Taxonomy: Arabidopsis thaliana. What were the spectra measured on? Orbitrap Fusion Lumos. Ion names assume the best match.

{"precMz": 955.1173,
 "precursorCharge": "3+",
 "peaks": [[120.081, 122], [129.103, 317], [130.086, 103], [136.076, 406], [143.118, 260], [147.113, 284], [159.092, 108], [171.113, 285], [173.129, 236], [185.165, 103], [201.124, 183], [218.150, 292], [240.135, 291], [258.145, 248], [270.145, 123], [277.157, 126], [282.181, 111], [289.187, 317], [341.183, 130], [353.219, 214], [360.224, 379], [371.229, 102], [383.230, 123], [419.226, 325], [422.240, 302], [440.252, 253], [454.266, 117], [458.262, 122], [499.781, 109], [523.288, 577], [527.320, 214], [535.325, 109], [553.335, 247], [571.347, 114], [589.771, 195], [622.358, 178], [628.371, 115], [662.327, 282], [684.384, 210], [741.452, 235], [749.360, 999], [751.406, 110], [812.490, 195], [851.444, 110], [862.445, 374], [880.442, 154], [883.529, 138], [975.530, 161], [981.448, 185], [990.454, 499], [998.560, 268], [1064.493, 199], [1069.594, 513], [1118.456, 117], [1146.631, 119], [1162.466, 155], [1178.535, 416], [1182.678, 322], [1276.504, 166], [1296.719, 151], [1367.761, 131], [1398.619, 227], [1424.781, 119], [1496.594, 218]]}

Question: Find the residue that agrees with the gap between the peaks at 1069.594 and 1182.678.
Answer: gap=113.084; residue=leucine or isoleucine (L/I); residue mass=113.084

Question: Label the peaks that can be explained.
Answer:
147.113: y_1 +K
218.150: y_2 +A
289.187: y_3 +A
360.224: y_4 +A
523.288: y_5 +Y
622.358: y_6 +V
751.406: y_7 +E
880.442: y_8 +E
1162.466: y_10 +S[Phospho]D
1276.504: y_11 +N
1496.594: y_13 +GY
527.320: b_5
628.371: b_6 +T
741.452: b_7 +L
371.229: b_7^2
812.490: b_8 +A
883.529: b_9 +A
998.560: b_10 +D
499.781: b_10^2
1069.594: b_11 +A
1182.678: b_12 +L
1296.719: b_13 +N
1367.761: b_14 +A
684.384: b_14^2
1424.781: b_15 +G
851.444: b_17^2 +YN
129.103: y_1-H2O
130.086: y_1-NH3
201.124: y_2-NH3
862.445: y_8-H2O
1064.493: y_10-H3PO4
1178.535: y_11-H3PO4
589.771: y_11-H3PO4^2
1398.619: y_13-H3PO4
143.118: internal LG-CO
171.113: internal LG
136.076: immonium Y

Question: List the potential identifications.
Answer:
* KDLGLTLAADALNAGYNS[Phospho]DEEVYAAAK, 99%

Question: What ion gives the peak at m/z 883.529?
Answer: Peak at m/z 883.529, assigned b_9: the first 9 residues (KDLGLTLAA), charge 1+.

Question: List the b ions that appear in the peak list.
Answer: b5, b6, b7, b8, b9, b10, b11, b12, b13, b14, b15 and b17.